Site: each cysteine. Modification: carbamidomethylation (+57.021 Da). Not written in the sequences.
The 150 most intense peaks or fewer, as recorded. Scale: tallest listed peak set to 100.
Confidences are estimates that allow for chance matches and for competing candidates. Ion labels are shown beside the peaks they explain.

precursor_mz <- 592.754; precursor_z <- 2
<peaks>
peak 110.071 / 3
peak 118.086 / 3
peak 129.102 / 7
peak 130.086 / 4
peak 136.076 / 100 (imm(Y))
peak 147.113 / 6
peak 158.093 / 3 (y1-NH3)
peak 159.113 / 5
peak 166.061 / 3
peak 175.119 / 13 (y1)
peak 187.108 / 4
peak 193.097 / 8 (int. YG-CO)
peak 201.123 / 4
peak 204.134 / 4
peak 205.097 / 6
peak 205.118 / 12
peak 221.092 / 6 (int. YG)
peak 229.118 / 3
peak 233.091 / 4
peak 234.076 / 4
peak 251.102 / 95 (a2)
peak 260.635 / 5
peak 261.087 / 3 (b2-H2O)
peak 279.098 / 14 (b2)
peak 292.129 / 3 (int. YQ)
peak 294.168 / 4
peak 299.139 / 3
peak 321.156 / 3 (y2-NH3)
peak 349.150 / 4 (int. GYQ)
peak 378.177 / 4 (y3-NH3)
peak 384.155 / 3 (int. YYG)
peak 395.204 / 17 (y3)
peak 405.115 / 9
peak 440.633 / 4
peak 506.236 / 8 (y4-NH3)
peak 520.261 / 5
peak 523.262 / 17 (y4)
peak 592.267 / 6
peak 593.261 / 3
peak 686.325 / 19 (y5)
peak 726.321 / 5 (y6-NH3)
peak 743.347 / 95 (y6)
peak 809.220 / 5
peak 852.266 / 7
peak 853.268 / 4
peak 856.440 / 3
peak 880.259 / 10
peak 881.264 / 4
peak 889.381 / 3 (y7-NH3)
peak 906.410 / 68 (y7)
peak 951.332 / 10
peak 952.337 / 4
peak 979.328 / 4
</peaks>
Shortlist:
  N(deam)YYGYQGYR, 0.99
Chemical formula: C55H69N13O17 | Calculated mass: 1183.4934 Da | Intensity explained: 75% | Bond coverage: 6 of 8 | Neutral mass: 1183.493 Da | Residues whose order the peaks leave open: N1-Y2, G7-Y8

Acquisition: Organism of origin: Homo sapiens. Experimental condition: clinical group: histologically normal; time: adult; material: B cells; extract: basic reversed-phase peptide fractionation; method: basic reversed-phase fractionation, LTQ Orbitrap Elite; fraction: 22. Protease for the digest: trypsin. The fragmentation method was HCD.